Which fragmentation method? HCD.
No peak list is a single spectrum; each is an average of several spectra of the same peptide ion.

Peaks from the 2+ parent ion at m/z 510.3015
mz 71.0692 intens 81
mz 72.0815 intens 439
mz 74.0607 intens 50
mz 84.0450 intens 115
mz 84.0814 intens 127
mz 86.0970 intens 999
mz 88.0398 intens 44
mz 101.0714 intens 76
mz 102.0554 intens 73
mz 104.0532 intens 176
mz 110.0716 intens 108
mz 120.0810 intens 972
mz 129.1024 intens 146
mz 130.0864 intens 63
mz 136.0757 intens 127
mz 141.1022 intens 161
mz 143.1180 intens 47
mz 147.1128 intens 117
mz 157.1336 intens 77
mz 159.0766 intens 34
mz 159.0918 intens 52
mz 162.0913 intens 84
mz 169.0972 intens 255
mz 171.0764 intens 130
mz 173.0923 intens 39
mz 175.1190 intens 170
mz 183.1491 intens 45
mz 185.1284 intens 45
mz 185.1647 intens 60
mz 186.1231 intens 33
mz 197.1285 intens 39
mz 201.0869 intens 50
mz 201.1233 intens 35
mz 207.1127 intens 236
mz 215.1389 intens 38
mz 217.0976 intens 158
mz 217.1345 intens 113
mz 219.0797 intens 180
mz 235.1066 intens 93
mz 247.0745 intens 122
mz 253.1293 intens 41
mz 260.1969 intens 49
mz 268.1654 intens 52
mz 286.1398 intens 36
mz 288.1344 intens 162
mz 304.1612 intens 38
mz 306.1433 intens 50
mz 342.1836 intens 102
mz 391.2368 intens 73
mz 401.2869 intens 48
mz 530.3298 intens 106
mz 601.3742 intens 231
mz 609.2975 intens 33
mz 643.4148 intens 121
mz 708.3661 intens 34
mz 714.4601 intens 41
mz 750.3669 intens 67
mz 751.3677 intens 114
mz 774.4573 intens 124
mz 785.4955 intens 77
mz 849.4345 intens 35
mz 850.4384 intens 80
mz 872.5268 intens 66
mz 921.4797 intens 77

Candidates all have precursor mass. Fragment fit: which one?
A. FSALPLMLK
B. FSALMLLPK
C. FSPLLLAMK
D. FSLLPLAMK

The peptide is FSALPLMLK (A).

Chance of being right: 0.99
Explained peaks:
| m/z | ion |
|---|---|
| 147.1128 | y1+ |
| 260.1969 | y2+ |
| 391.2368 | y3+ |
| 601.3742 | y5+ |
| 714.4601 | y6+ |
| 785.4955 | y7+ |
| 872.5268 | y8+ |
| 235.1066 | b2+ |
| 306.1433 | b3+ |
| 129.1024 | y1-H2O+ |
| 130.0864 | y1-NH3+ |
| 217.0976 | b2-H2O+ |
| 288.1344 | b3-H2O+ |
| 207.1127 | a2+ |
| 157.1336 | int(AL-CO) |
| 159.0766 | int(SA) |
| 185.1284 | int(AL) |
| 342.1836 | int(PLM) |
| 84.0814 | K-NH3 immonium |
| 86.0970 | L/I immonium |
| 104.0532 | M immonium |
| 120.0810 | F immonium |